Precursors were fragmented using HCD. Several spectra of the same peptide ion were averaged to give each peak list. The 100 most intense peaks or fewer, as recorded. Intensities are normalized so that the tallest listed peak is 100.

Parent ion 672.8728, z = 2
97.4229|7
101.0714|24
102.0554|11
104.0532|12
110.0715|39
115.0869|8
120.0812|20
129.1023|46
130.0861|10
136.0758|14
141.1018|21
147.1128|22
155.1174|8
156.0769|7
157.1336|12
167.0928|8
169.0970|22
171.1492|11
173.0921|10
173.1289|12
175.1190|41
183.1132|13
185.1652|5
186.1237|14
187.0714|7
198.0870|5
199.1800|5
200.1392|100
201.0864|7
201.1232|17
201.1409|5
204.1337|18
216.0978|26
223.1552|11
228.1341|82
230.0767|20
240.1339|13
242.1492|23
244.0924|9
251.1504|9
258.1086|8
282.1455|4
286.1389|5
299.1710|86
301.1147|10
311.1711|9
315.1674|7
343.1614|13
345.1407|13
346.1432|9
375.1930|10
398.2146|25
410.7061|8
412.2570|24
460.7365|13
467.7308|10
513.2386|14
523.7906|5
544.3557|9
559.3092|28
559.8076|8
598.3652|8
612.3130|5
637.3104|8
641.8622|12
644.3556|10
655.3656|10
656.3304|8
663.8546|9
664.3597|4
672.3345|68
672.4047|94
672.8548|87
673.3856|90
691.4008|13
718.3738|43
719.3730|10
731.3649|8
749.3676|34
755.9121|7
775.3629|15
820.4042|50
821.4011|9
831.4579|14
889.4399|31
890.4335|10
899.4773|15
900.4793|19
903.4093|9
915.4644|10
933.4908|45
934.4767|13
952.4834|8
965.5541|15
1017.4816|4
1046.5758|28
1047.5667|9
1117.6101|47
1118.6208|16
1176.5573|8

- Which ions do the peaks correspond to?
  147.1128 y1 +K, 204.1337 y2 +G, 398.2146 y3 +H(cam), 513.2386 y4 +D, 612.3130 y5 +V, 749.3676 y6 +H, 820.4042 y7 +A, 410.7061 y7++, 933.4908 y8 +I, 1046.5758 y9 +I, 523.7906 y9++, 1117.6101 y10 +A, 559.3092 y10++, 228.1341 b2 +NI, 299.1710 b3 +A, 412.2570 b4 +I, 129.1023 y1-H2O, 130.0861 y1-NH3, 186.1237 y2-H2O, 731.3649 y6-H2O, 282.1455 b3-NH3, 200.1392 a2, 110.0715 imm H, 201.1409 a2 13C, 559.8076 y10++ 13C, 821.4011 y7 13C, 1047.5667 y9 13C, 1118.6208 y10 13C

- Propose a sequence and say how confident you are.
  NIAIIAHVDH(cam)GK
Assignment confidence: very strong, 99%

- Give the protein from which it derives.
  Large ribosomal subunit assembly factor BipA (bipA, P0DTT0), residues 7 to 18.

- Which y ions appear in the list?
  y1, y2, y3, y4, y5, y6, y7, y8, y9 and y10.

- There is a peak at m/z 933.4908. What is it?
  m/z 933.4908 is assigned as y8, that is, the last 8 residues (IAHVDHGK), charge 1+.

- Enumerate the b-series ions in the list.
  b2, b3 and b4.